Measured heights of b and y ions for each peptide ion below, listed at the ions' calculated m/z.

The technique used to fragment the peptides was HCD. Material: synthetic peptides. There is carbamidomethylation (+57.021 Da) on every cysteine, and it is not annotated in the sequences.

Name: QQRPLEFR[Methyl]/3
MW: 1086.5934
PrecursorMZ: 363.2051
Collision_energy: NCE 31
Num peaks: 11
168.61 1 y2(2+)
189.13 54 y1
336.20 93 y2
338.19 12 y5(2+)
413.23 1 b3
416.25 33 y6(2+)
450.24 5 b7(2+)
465.25 100 y3
480.27 29 y7(2+)
578.33 59 y4
675.38 38 y5

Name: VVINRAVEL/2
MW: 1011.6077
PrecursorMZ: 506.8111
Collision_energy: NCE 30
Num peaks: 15
132.10 14 y1
199.14 37 b2
261.14 4 y2
312.23 2 b3
327.21 3 b6(2+)
407.74 2 y7(2+)
441.26 2 b8(2+)
582.37 2 b5
587.35 3 y5
653.41 11 b6
701.39 21 y6
752.48 23 b7
814.48 100 y7
881.52 14 b8
913.55 12 y8

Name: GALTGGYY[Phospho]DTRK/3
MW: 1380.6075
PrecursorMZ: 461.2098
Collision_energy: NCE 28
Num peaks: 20
129.07 12 b2
147.11 7 y1
202.63 5 y3(2+)
242.15 10 b3
303.21 4 y2
343.20 5 b4
381.66 6 y5(2+)
400.22 1 b5
404.26 18 y3
463.19 20 y6(2+)
491.71 39 y7(2+)
519.29 10 y4
520.22 100 y8(2+)
570.74 96 y9(2+)
627.28 14 y10(2+)
762.32 22 y5
925.38 7 y6
982.40 8 y7
1039.42 13 y8
1140.47 2 y9

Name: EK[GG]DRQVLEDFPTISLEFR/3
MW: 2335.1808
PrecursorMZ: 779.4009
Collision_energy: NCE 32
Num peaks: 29
175.12 6 y1
322.19 19 y2
372.19 2 b2
386.19 3 b5(2+)
435.73 7 b6(2+)
451.23 6 y3
481.77 31 y8(2+)
492.27 8 b7(2+)
555.30 3 y9(2+)
556.79 5 b8(2+)
564.31 9 y4
614.30 13 b9(2+)
643.32 2 b4
651.35 44 y5
687.84 4 b10(2+)
764.43 31 y6
771.37 5 b5
865.48 37 y7
870.44 13 b6
962.53 100 y8
983.01 1 y16(2+)
983.53 9 b7
1109.60 10 y9
1112.57 6 b8
1224.63 8 y10
1227.60 33 b9
1353.67 6 y11
1374.66 15 b10
1466.75 1 y12

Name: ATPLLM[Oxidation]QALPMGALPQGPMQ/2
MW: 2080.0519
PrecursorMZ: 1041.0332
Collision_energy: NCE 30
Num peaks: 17
147.08 10 y1
278.12 5 y2
375.17 17 y3
383.23 2 b4
432.19 33 y4
496.31 3 b5
560.25 4 y5
643.35 3 b6
657.30 100 y6
770.39 10 y7
771.41 6 b7
842.44 12 b8
955.53 16 b9
1126.54 21 y11
1240.64 2 b12
1311.68 2 b13
1424.76 2 b14

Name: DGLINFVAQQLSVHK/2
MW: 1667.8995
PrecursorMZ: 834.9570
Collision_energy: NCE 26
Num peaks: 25
147.11 8 y1
284.17 32 y2
286.14 100 b3
383.24 12 y3
399.22 28 b4
470.27 36 y4
513.27 12 b5
583.36 16 y5
635.85 44 y11(2+)
660.34 32 b6
692.39 44 y12(2+)
711.41 20 y6
748.93 8 y13(2+)
759.40 20 b7
777.44 16 y14(2+)
830.44 8 b8
839.47 28 y7
910.51 92 y8
958.50 4 b9
1009.58 60 y9
1086.56 8 b10
1156.65 32 y10
1199.64 8 b11
1270.69 64 y11
1383.77 4 y12

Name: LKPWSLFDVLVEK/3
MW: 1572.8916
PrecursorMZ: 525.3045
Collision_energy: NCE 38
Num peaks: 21
147.11 45 y1
242.19 24 b2
244.66 2 y4(2+)
276.16 88 y2
306.68 3 b5(2+)
375.22 100 y3
488.31 99 y4
525.32 3 b4
587.38 62 y5
612.35 27 b5
666.86 2 y11(2+)
702.40 100 y6
714.40 2 b12(2+)
725.43 13 b6
849.47 53 y7
872.50 2 b7
962.56 5 y8
987.53 11 b8
1049.59 13 y9
1086.60 2 b9
1235.67 4 y10

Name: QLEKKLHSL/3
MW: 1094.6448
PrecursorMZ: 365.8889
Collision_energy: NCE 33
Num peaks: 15
110.07 100 Imm-H
132.10 88 y1
219.13 83 y2
242.15 5 b2
299.19 5 y5(2+)
356.19 60 y3
363.24 17 y6(2+)
427.76 13 y7(2+)
439.27 12 b7(2+)
469.28 22 y4
482.78 22 b8(2+)
499.29 7 b4
597.37 23 y5
725.47 10 y6
854.51 3 y7

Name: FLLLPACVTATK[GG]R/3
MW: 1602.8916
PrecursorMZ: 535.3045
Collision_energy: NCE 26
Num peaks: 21
175.12 1 y1
261.16 24 b2
345.70 3 y5(2+)
374.24 15 b3
395.23 1 y6(2+)
417.26 2 y2
475.25 2 y7(2+)
487.33 5 b4
518.30 7 y3
559.29 100 y9(2+)
589.34 10 y4
615.83 25 y10(2+)
655.42 2 b6
672.38 16 y11(2+)
690.39 18 y5
728.92 2 y12(2+)
789.46 5 y6
815.45 3 b7
949.49 3 y7
1020.53 1 y8
1117.58 4 y9

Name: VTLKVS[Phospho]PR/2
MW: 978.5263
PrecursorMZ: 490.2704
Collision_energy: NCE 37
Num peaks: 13
175.12 37 y1
201.12 23 b2
272.17 100 y2
333.67 10 y5(2+)
390.21 2 y6(2+)
439.17 4 y3
440.74 5 y7(2+)
442.30 2 b4
538.24 4 y4
541.37 2 b5
666.33 17 y5
779.42 6 y6
880.47 2 y7

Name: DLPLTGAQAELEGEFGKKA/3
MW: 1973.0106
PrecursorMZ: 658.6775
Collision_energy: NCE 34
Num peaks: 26
218.15 27 y2
229.12 25 b2
275.67 4 y5(2+)
326.17 11 b3
346.24 5 y3
368.70 7 y7(2+)
403.27 18 y4
433.22 5 y8(2+)
489.77 6 y9(2+)
550.33 24 y5
554.29 3 y10(2+)
589.81 6 y11(2+)
653.84 8 y12(2+)
679.38 6 y6
689.35 4 y13(2+)
717.86 23 y14(2+)
736.40 49 y7
768.39 100 y15(2+)
824.93 18 y16(2+)
865.44 39 y8
873.46 43 y17(2+)
978.53 27 y9
1107.57 20 y10
1178.61 24 y11
1306.66 5 y12
1434.72 4 y14

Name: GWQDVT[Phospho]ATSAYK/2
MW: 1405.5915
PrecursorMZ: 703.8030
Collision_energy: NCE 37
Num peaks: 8
147.11 77 y1
244.11 100 b2
310.18 60 y2
381.21 30 y3
468.25 80 y4
487.19 18 b4
569.29 76 y5
640.33 55 y6

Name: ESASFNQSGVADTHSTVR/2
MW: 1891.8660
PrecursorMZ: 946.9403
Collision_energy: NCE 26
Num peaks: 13
175.12 20 y1
462.27 20 y4
686.33 20 y13(2+)
700.37 60 y6
759.87 20 y14(2+)
803.38 60 y15(2+)
815.40 40 y7
838.90 40 y16(2+)
886.44 100 y8
1042.53 60 y10
1129.56 80 y11
1257.62 20 y12
1371.66 40 y13